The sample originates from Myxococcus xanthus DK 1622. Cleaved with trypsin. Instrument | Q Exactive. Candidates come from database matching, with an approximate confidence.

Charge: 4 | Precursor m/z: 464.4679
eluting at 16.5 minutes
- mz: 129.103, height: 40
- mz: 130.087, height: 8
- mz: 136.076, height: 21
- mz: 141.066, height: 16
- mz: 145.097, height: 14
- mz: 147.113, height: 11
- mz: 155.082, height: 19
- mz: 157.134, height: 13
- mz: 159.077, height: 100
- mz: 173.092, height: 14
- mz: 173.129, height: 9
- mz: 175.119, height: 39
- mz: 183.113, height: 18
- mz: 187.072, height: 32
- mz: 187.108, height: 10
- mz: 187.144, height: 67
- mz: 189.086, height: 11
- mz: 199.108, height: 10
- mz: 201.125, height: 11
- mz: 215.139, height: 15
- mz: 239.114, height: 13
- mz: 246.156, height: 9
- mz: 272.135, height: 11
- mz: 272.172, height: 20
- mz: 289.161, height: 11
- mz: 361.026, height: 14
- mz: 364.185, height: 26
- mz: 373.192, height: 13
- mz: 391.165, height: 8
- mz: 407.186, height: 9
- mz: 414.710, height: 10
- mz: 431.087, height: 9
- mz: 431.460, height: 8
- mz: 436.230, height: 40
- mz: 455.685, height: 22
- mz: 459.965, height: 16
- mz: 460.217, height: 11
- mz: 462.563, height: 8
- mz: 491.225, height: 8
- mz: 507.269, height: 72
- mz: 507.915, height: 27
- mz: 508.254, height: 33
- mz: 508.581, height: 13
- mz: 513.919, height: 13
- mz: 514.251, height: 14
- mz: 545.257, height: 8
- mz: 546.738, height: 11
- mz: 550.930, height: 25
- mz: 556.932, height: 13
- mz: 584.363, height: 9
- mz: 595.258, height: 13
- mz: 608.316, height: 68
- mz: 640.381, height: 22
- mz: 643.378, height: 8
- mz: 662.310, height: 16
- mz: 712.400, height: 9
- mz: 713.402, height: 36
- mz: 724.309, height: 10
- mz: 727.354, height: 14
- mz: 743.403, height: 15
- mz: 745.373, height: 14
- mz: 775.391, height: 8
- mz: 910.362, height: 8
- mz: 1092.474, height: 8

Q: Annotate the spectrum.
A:
y1: 175.12
y2: 289.16
y3: 436.23
y4: 507.27
y5: 608.32
y6: 745.37
y6^2: 373.19
y13^3: 513.92
y14^3: 556.93
b2: 187.07
b7^2: 391.17
b8: 910.36
b8^2: 455.69
y2-NH3: 272.14
y6-H2O^2: 364.19
y7-H2O^2: 414.71
b10-H2O: 1092.47
b10-H2O^2: 546.74
a2: 159.08
prec-H2O^4: 459.97
prec-NH3^4: 460.22
int TA-CO: 145.10
int TA-H2O: 155.08
int TA: 173.09
int VT-CO: 173.13
int VT-H2O: 183.11
int VT: 201.13
int TH: 239.11
y13^3 isotope: 514.25

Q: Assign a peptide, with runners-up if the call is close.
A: DAEHRGDEVTHTAFNR
Assignment confidence: very high

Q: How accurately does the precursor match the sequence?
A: Expected m/z 464.4674; deviation +1.1 ppm.